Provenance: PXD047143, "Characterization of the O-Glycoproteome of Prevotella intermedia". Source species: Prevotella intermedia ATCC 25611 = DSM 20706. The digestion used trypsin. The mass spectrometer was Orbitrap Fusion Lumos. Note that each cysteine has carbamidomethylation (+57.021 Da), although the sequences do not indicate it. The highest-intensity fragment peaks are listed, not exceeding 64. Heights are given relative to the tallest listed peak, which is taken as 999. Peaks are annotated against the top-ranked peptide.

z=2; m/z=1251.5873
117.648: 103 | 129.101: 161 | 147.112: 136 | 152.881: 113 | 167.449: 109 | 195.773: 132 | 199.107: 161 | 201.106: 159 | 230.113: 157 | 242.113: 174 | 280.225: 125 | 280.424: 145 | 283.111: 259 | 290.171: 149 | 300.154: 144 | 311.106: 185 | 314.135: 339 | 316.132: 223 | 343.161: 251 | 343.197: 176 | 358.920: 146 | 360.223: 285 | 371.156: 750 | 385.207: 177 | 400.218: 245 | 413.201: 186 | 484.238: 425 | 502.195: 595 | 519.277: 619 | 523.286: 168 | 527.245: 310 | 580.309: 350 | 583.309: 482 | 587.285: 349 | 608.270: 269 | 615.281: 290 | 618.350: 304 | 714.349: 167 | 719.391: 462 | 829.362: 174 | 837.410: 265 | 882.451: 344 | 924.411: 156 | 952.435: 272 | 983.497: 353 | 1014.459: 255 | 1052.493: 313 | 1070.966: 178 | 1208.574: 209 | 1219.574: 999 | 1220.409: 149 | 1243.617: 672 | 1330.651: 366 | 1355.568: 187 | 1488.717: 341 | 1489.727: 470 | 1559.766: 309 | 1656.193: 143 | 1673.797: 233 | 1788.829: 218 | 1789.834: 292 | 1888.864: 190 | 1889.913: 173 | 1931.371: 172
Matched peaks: no ion series assigned
Suggested sequence: none found